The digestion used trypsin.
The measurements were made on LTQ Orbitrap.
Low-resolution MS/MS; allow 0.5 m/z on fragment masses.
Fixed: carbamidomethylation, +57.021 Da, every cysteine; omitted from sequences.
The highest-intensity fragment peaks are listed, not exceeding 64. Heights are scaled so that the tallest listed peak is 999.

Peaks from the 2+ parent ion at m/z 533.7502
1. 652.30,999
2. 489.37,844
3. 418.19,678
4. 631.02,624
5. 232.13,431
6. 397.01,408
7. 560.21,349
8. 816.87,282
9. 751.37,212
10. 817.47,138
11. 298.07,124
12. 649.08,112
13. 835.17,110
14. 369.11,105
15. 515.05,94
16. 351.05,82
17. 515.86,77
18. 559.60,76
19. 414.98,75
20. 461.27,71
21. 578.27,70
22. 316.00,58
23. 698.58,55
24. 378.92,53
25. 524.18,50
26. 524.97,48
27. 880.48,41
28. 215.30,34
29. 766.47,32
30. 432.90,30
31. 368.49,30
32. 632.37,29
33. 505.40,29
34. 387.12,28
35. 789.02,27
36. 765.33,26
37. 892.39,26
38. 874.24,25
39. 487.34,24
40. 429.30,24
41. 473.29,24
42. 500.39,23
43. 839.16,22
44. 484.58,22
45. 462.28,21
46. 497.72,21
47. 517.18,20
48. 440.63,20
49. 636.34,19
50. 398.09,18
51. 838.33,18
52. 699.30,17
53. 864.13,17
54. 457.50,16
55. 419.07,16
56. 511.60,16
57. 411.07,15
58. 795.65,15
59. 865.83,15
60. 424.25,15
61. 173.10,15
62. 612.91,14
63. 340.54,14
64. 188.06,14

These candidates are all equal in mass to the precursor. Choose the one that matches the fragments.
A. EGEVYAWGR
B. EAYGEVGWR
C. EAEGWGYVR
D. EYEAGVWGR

Chosen: A (EGEVYAWGR). Matched b and y ions by option: 13 for A, 4 for B, 4 for C and 6 for D.

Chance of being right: 99%
Identified fragments: 232.13 = y2, 418.19 = y3, 489.37 = y4, 652.30 = y5, 751.37 = y6, 880.48 = y7, 316.00 = b3, 414.98 = b4, 578.27 = b5, 649.08 = b6, 835.17 = b7, 892.39 = b8, 298.07 = b3-H2O, 397.01 = b4-H2O, 560.21 = b5-H2O, 817.47 = b7-H2O, 874.24 = b8-H2O, 387.12 = a4, 398.09 = b4-H2O isotope, 419.07 = y3 isotope